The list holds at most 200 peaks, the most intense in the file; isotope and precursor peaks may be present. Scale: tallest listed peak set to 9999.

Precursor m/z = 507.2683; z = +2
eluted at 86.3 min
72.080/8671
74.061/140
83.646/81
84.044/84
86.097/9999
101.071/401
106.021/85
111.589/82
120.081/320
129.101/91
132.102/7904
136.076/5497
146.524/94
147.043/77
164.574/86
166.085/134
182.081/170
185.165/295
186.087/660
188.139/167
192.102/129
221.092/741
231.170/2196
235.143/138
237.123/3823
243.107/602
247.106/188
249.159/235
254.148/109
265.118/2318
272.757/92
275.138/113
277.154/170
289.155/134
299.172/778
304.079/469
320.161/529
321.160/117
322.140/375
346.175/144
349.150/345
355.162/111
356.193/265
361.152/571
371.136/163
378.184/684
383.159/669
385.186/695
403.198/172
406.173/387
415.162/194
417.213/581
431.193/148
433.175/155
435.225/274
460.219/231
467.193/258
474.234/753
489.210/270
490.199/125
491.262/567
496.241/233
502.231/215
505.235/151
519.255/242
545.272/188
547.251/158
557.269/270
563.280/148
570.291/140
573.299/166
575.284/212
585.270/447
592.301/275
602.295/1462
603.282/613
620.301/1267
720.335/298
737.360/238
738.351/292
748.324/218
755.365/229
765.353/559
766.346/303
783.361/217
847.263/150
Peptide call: TYIGQGYVI, probability 0.99
Formula: C48H72N10O14; Monoisotopic mass: 1012.5229 Da; Bond coverage: 6 of 8; Species: Homo sapiens
Fragment assignments: immonium V (72.08), a1 (74.06), immonium Q-NH3 (84.04), immonium L/I (86.10), immonium Q (101.07), y1 (132.10), immonium Y (136.08), int GQ (186.09), int GY (221.09), y2 (231.17), a2 (237.12), int GQG (243.11), b2-H2O (247.11), int YI-CO (249.16), b2 (265.12), int YI (277.15), int IGQ (299.17), int GYV (320.16), int QGY (349.15), int IGQG (356.19), int GQGY (406.17), b4-H2O (417.21), b4 (435.23), b5-H2O (545.27), b5 (563.28), b6-H2O (602.30), b6-NH3 (603.28), b6 (620.30), b7-H2O (765.35), b7-NH3 (766.35), b7 (783.36)

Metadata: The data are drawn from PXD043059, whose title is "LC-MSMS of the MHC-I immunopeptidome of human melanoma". Material from Homo sapiens was analysed. Sample details: extract: MHC class I immunoprecipitated peptides. Measurement was carried out with no protease digestion. The measurements were made on orbitrap.